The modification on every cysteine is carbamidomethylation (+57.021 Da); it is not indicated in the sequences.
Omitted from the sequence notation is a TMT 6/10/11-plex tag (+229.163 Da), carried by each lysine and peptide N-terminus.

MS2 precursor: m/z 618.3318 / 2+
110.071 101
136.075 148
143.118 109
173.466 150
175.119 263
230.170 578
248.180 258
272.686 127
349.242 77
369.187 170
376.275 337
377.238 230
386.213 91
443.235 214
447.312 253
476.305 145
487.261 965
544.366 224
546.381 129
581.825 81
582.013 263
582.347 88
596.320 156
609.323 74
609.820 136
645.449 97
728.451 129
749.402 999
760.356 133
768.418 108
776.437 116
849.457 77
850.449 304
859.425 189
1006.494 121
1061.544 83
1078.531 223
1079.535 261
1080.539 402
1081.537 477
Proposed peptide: FVTGDTPNR 0.99
Calculated monoisotopic mass: 1234.6509 Da; Mass error: -1.5 ppm; Share of listed intensity explained: 49%; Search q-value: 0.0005; Protein match: Helicase-like protein (CTHT_0029420, G0S854); Location: 244-252; Measured neutral mass: 1234.649 Da
Peak annotations: 749.402 -> b5, 487.261 -> y4, 230.170 -> whole tag, 850.449 -> b6, 175.119 -> y1, 377.238 -> b1, 859.425 -> y8, 369.187 -> y3-NH3, 476.305 -> b2, 609.820 -> precursor-NH3²⁺, 760.356 -> y7, 386.213 -> y3, 1061.544 -> b8, 349.242 -> a1, 609.323 -> precursor-H2O²⁺

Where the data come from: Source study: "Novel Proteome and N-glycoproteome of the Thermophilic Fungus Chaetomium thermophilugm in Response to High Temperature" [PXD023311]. In terms of species, the sample is from Thermochaetoides thermophila. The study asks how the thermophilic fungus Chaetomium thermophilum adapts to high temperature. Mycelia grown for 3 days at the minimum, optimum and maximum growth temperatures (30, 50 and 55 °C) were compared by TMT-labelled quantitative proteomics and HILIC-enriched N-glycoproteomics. Conditions of this sample: strain: CGMCC 3.17990; material: mycelium; medium: CCM medium; time: 3 days growth; temperature: 30, 50 and 55 °C mixed in one TMT set; fraction: 5. The proteins were cleaved with trypsin. How were the spectra acquired? On Q Exactive Plus, using HCD.